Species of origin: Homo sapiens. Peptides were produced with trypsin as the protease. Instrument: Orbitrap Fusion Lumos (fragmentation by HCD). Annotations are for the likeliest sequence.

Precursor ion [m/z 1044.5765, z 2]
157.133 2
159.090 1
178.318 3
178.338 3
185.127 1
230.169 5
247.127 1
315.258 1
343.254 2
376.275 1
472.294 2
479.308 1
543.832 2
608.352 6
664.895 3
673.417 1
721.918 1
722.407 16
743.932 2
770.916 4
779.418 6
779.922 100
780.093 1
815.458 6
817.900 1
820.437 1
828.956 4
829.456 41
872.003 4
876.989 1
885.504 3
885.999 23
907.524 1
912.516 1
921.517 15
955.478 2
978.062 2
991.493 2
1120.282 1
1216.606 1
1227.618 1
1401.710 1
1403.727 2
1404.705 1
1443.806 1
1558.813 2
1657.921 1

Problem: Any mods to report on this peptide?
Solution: Yes - a TMT 6/10/11-plex tag on the N-terminus and a TMT 6/10/11-plex tag on K4.

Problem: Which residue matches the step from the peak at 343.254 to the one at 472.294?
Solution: Peak-to-peak difference 129.040; matches glutamate (E), residue mass 129.043.

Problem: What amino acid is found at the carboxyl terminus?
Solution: Aspartate (D).

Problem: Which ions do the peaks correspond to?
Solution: 247.127 y2 +LD; 343.254 b1 +[TMT6plex]-I; 472.294 b2 +E; 664.895 b7^2; 1443.806 b8 +D; 722.407 b8^2; 779.922 b9^2 +D; 829.456 b10^2 +V; 885.999 b11^2 +I; 921.517 b12^2 +A; 978.062 b13^2 +L; 770.916 b9-H2O^2; 876.989 b11-H2O^2; 912.516 b12-H2O^2; 315.258 a1; 157.133 int(IA-CO); 185.127 int(IA); 230.169 cleaved tag

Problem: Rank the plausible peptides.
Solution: [TMT6plex]-IEQK[TMT6plex]EELDDVIALD (0.99)

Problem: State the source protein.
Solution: SUMO-activating enzyme subunit 2 (UBA2, Q9UBT2), residues 627 to 640.

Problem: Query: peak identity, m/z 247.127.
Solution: Assignment for m/z 247.127: y2, i.e. the last 2 residues (LD), charge 1+.

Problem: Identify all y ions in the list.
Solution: y2.